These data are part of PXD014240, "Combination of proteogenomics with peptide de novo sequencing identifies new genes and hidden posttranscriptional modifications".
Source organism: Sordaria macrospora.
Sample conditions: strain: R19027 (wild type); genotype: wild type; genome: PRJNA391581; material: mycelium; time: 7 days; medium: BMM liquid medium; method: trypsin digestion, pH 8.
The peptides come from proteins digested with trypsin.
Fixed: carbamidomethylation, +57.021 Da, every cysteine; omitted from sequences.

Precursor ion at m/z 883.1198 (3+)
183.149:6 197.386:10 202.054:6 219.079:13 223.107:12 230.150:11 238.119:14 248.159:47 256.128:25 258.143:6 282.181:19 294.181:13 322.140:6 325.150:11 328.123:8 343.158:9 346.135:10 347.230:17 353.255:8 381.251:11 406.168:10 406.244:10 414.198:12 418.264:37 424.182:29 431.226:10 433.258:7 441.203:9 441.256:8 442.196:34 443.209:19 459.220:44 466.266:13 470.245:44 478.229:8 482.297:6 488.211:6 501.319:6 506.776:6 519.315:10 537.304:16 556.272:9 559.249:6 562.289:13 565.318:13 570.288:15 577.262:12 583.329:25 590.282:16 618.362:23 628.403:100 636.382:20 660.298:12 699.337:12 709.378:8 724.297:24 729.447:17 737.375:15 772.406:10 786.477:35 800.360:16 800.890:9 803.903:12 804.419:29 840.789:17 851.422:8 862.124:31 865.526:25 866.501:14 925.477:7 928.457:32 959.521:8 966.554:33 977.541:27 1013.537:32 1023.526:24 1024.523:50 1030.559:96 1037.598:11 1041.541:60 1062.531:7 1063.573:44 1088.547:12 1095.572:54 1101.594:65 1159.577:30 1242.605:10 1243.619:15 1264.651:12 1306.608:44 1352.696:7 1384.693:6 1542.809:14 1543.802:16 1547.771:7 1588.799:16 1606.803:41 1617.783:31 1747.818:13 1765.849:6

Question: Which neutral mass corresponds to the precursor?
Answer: The expression (m/z − 1.00728) × 3 evaluates to 2646.338 Da.

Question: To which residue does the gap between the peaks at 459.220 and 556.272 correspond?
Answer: The gap amounts to 97.052; the matching residue is proline (P) at residue mass 97.053.

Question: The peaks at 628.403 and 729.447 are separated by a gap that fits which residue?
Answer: With a residue mass of 101.048, threonine (T) matches the gap of 101.044.

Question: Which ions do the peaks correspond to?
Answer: y2 at 248.159; y3 at 347.230; y4 at 418.264; y6 at 628.403; y7 at 729.447; y8 at 786.477; y10 at 1030.559; y11 at 1101.594; y12 at 1264.651; y16 at 1606.803; y16(2+) at 803.903; b3 at 258.143; b5 at 459.220; b6 at 556.272; b8 at 800.360; b9 at 928.457; b10 at 1041.541; b16 at 1617.783; y9-H2O at 865.526; y9-NH3 at 866.501; y9-H2O(2+) at 433.258; y10-CH4SO at 966.554; y10-NH3 at 1013.537; y10-H2O(2+) at 506.776; y11-CH4SO at 1037.598; y16-CH4SO at 1542.809; y16-H2O at 1588.799; b5-H2O at 441.203; b5-NH3 at 442.196; b10-CH4SO at 977.541; b10-H2O at 1023.526; b10-NH3 at 1024.523; b16-NH3(2+) at 800.890; b17-NH3 at 1747.818; b25-NH3(2+) at 1242.605; a3 at 230.150; a5 at 431.226; int(AM[Oxidation]) at 219.079; int(PGT-H2O) at 238.119; int(PGT) at 256.128; int(PIA) at 282.181; int(SYA) at 322.140; int(PGTS) at 343.158; int(GSSN) at 346.135; int(PIAV) at 381.251; int(PGTPI) at 466.266; int(PPM[Oxidation]K) at 470.245; int(PIAVT) at 482.297; int(PGTPIA) at 537.304; int(PGTSYA) at 577.262; int(PPM[Oxidation]KI) at 583.329; y16-CH4SO 13C at 1543.802

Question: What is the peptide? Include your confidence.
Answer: IGSSNPPM[Oxidation]KIPGTSYAM[Oxidation]PGTPIAVTK (almost certain, 99%)

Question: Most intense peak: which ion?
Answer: m/z 628.403 is assigned as y6, that is, the last 6 residues (PIAVTK), charge 1+.